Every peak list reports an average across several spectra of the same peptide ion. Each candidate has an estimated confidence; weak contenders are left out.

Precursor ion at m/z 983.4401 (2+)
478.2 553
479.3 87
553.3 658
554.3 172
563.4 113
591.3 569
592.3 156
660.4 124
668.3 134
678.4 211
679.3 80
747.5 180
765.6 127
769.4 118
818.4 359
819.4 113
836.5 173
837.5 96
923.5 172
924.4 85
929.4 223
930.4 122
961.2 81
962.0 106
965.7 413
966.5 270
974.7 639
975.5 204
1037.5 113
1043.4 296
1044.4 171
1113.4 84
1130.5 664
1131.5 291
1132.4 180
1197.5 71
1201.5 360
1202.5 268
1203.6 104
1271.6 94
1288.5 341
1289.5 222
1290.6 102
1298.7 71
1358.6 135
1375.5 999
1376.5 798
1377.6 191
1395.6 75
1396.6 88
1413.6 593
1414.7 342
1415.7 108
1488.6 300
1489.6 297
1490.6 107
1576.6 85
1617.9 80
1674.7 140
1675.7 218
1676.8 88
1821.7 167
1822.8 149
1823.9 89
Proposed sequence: [iTRAQ4plex]-FGEISSASNC[Carbamidomethyl]TDYQSR
Conf.: 99%
Modified residues: an iTRAQ 4-plex tag on the N-terminus and carbamidomethylation on C10
Explained intensity: 81%
From protein: Serine--tRNA ligase, chloroplastic/mitochondrial (OVA7, Q8RWT8)
Protein's organism: Arabidopsis thaliana
Peak identities: 1375.5 -> y12, 1376.5 -> y12 isotope, 1130.5 -> y9, 553.3 -> y4, 974.7 -> precursor-H2O^2+, 1413.6 -> b12, 591.3 -> b4, 478.2 -> b3, 1201.5 -> y10, 818.4 -> b7-H2O, 1414.7 -> b12 isotope, 1288.5 -> y11, 1488.6 -> y13, 1489.6 -> y13 isotope, 1043.4 -> y8, 1131.5 -> y9 isotope, 1202.5 -> y10 isotope, 929.4 -> y7, 1289.5 -> y11 isotope, 678.4 -> b5, 747.5 -> b6-H2O, 836.5 -> b7, 554.3 -> y4 isotope, 923.5 -> b8, 1044.4 -> y8 isotope, 592.3 -> b4 isotope, 1674.7 -> y15, 1358.6 -> y12-NH3, 668.3 -> y5, 660.4 -> b5-H2O, 930.4 -> y7 isotope, 769.4 -> y6, 1037.5 -> b9, 563.4 -> a4, 819.4 -> b7-H2O isotope, 837.5 -> b7 isotope, 1396.6 -> b12-NH3, 479.3 -> b3 isotope, 1576.6 -> b13, 924.4 -> b8 isotope, 1113.4 -> y9-NH3, 679.3 -> b5 isotope, 1395.6 -> b12-H2O, 1298.7 -> b11, 1197.5 -> b10

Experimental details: Sample species: Arabidopsis thaliana. The method of fragmentation was CID. Fragment m/z values are accurate only to about 0.5.